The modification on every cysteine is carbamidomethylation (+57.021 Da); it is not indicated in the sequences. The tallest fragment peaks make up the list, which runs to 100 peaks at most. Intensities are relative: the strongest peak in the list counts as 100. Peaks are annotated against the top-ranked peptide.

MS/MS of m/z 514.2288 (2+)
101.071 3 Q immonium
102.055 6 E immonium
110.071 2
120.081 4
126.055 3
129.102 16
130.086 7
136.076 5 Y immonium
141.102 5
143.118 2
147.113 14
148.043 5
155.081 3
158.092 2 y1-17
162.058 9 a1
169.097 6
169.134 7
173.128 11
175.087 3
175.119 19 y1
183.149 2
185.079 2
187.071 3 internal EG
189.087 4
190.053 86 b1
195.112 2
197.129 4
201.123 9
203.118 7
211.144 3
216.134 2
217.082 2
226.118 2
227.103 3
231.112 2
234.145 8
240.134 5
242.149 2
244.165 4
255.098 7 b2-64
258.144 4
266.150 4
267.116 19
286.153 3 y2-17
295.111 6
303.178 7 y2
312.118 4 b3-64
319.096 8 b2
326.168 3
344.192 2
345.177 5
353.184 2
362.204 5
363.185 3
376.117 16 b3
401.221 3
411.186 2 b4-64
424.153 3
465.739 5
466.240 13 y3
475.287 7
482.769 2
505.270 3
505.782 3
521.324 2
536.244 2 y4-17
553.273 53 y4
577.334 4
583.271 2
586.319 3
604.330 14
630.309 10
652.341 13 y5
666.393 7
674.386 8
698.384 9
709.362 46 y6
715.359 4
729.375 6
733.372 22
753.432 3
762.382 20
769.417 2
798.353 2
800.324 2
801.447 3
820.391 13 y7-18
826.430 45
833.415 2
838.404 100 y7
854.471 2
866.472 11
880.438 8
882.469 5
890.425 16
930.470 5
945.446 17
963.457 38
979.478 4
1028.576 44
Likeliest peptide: [+42.0106]-M[+15.9949]EGVSYQR (99%)
Modifications: acetylation on the N-terminus and oxidation on M1
Precursor error: -1.0 ppm
Intensity explained: 43%
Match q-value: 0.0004
Observed mass: 1026.443 Da
Order not shown by the fragments: none

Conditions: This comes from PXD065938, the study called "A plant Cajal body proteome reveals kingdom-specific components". The sample under study is from Nicotiana benthamiana. Formaldehyde-fixed leaves; FANS then FAPS of CoilinA-GFP particles, ultracentrifugation; or TurboID biotin labelling with streptavidin enrichment. SDS-PAGE in-gel digestion, C18 StageTips; nanoLC-MS/MS on Exploris 480 (top20 HCD) or Q Exactive HF (top7). The sample: material: leaf nuclear fractions and isolated Cajal bodies; extract: fluorescence-activated sorted nuclei and particles, crosslink reversed; method: label-free, Orbitrap Exploris 480, top20 HCD; pooled peak list. Digest: trypsin. Fragment peaks have been charge-reduced to 1+ wherever their charge could be determined.